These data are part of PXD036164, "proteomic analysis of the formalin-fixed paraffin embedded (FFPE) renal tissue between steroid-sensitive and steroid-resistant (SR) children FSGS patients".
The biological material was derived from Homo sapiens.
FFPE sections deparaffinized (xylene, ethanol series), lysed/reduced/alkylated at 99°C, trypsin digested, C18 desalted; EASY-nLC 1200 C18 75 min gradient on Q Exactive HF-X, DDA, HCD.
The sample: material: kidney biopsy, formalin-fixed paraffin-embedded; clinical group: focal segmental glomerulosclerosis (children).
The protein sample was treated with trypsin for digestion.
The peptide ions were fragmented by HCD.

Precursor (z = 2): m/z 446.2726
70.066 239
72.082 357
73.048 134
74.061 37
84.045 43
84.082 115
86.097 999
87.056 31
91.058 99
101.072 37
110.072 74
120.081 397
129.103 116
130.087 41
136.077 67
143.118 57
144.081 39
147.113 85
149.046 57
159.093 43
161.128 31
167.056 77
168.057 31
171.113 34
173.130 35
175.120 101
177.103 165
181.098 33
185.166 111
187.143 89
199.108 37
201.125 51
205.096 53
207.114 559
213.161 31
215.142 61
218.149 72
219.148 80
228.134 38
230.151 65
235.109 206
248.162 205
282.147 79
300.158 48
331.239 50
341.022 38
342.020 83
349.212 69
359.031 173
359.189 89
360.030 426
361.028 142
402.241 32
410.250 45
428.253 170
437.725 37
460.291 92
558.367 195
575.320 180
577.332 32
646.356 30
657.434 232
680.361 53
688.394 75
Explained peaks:
- L/I immonium, 86.10
- F immonium, 120.08
- b5, 428.25
- y1-18, 129.10
- K-17 immonium, 84.08
- y1, 147.11
- a2, 143.12
- y1-17, 130.09
- b3, 228.13
- b2, 171.11
Assignment: IGGISGIFK
Confidence: 60%
Measured neutral mass: 890.531 Da